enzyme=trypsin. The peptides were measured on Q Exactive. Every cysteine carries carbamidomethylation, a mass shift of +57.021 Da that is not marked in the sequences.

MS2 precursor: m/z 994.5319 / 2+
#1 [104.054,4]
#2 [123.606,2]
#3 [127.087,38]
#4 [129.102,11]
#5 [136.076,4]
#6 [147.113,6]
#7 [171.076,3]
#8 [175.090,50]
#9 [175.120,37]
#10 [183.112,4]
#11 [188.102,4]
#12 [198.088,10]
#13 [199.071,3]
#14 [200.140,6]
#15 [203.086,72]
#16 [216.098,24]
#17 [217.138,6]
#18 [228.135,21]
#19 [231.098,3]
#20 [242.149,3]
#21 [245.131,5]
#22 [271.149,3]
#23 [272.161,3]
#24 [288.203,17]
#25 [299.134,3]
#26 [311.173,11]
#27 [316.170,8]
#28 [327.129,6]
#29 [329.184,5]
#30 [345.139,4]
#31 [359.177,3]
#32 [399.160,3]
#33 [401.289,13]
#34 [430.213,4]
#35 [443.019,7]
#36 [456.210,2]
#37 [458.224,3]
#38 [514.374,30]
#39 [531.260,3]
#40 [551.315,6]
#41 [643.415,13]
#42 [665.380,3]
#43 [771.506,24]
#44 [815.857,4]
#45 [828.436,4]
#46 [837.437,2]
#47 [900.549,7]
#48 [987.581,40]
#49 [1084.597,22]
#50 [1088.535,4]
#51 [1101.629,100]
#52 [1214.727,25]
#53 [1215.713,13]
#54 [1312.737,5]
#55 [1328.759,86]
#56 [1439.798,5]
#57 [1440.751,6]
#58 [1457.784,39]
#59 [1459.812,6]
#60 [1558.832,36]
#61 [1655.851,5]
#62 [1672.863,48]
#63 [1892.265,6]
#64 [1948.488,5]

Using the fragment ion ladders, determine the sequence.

Given a precursor m/z of 994.5319 and a charge of 2+, the neutral mass equals 1987.049 Da.

From a start of water plus a proton (19.018), the y ions read from the C-terminal end:
y1 175.120: +156.102 = R
y2 288.203: +113.083 = L/I
y3 401.289: +113.086 = L/I
y4 514.374: +113.085 = L/I
y5 643.415: +129.041 = E
y6 771.506: +128.091 = K
y7 900.549: +129.043 = E
y8 987.581: +87.032 = S
y9 1101.629: +114.048 = N
y10 1214.727: +113.098 = L/I
y11 1328.759: +114.032 = N
y12 1457.784: +129.025 = E
y13 1558.832: +101.048 = T
What is left from the last y ion to MH+: 429.22 = a gap, left open

b series | from N-terminus | start H+ (1.007):
b2 203.086: +202.079 = a gap that could be A + M, or D + S, or T + T
b3 316.170: +113.084 = L/I
b4 430.213: +114.043 = N
b5 531.260: +101.047 = T

That gives <gap 202.079>LNTENLNSEKELLLR; these steps do not settle the rest. L stands for leucine or isoleucine, which have the same mass.

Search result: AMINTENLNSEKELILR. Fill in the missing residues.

- AM: calculated 202.078, observed 202.079
Peptide mass: 1987.041 Da (calculated).

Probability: 0.99
Fragment assignments:
104.054  Imm-M
175.090  a2
175.120  y1
188.102  internal NT-CO
198.088  internal NT-H2O
200.140  internal IN-CO
203.086  b2
216.098  internal NT
217.138  internal MI-CO
228.135  internal IN
231.098  internal TE
245.131  internal MI
288.203  y2
311.173  internal INT-H2O
316.170  b3
327.129  internal NTE-H2O
329.184  internal INT
345.139  internal NTE
359.177  internal MIN
401.289  y3
430.213  b4
458.224  internal INTE
514.374  y4
531.260  b5
551.315  y9++
643.415  y5
771.506  y6
828.436  y14-NH3++
900.549  y7
987.581  y8
1084.597  y9-NH3
1101.629  y9
1214.727  y10
1328.759  y11
1439.798  y12-H2O
1457.784  y12
1558.832  y13
1655.851  y14-NH3